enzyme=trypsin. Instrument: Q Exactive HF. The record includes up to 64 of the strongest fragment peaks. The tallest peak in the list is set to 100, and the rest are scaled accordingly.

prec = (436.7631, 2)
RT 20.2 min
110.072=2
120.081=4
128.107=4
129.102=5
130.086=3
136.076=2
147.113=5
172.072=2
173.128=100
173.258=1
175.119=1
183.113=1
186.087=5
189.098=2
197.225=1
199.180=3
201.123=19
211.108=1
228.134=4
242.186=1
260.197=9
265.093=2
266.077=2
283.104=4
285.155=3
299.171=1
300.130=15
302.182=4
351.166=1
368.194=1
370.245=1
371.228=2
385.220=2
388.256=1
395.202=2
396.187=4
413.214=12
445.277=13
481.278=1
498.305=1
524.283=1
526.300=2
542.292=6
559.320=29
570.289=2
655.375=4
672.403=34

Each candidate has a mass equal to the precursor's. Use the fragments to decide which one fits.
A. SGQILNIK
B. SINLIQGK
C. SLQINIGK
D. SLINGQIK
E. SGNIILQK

D, i.e. SLINGQIK.

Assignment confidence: near certain, 99%
Peaks accounted for: a2 173.128, y6 672.403, y5 559.320, b2 201.123, NGQ internal 300.130, y4 445.277, INGQ internal 413.214, y2 260.197, y5-NH3 542.292, GQ internal 186.087, y1-H2O 129.102, y1 147.113, IN internal 228.134, y6-NH3 655.375, ING internal 285.155, y1-NH3 130.086, y3-NH3 371.228, NG internal 172.072, GQI internal 299.171, y3-H2O 370.245, y3 388.256, y2-H2O 242.186, b2-H2O 183.113